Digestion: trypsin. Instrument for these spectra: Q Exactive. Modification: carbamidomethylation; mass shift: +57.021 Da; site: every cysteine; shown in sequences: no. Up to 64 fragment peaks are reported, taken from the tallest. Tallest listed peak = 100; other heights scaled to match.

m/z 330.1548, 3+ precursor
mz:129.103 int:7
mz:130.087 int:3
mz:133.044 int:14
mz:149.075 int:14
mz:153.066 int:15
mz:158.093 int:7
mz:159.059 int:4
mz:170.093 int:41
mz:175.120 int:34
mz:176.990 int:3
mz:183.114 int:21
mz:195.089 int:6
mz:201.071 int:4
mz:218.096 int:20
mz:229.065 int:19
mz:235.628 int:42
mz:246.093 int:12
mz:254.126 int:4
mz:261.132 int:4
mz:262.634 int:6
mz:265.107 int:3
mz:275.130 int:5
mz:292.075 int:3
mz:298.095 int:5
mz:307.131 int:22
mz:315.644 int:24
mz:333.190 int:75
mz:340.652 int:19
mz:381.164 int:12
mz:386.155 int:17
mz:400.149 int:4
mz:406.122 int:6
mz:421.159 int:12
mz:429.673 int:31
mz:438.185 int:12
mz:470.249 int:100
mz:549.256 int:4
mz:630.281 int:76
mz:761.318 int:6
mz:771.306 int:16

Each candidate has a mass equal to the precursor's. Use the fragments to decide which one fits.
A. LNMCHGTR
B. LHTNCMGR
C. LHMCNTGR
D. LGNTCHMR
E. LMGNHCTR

Option A. Series b and y, matched ions: 9 for A, 2 for B, 3 for C, 2 for D and 2 for E.

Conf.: very high, 99%
Peak annotations: 175.120 = y1; 333.190 = y3; 470.249 = y4; 235.628 = y4^2+; 630.281 = y5; 315.644 = y5^2+; 761.318 = y6; 381.164 = y6^2+; 438.185 = y7^2+; 158.093 = y1-NH3; 307.131 = y5-NH3^2+; 429.673 = y7-NH3^2+; 195.089 = HG internal; 218.096 = NM-CO internal; 246.093 = NM internal; 406.122 = NMC internal; 133.044 = Imm-C(cam)